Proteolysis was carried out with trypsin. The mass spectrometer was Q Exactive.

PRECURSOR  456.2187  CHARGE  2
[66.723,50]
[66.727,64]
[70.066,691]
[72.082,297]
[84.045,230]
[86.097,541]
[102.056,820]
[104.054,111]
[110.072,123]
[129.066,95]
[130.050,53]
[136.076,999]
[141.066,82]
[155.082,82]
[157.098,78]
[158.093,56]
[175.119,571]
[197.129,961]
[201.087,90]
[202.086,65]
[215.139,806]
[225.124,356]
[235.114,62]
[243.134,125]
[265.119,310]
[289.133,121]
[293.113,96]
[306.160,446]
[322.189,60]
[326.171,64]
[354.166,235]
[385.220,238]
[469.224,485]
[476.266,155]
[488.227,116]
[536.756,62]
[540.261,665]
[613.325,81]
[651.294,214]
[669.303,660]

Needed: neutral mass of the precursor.
From (m/z − 1.00728) × 2 we get 910.423 Da.

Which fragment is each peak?
175.119 [y1 +R], 306.160 [y2 +M], 469.224 [y3 +Y], 540.261 [y4 +A], 669.303 [y5 +E], 243.134 [b2 +EL], 158.093 [y1-NH3], 289.133 [y2-NH3], 651.294 [y5-H2O], 225.124 [b2-H2O], 354.166 [b3-H2O], 102.056 [a1], 215.139 [a2], 201.087 [internal EA], 84.045 [immonium E-H2O], 86.097 [immonium L/I], 104.054 [immonium M], 136.076 [immonium Y]

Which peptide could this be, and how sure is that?
1. ELEAYMR (high)

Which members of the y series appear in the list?
y1, y2, y3, y4 and y5.

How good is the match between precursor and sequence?
The m/z should be 456.2182 in theory, so the error is +1.1 ppm.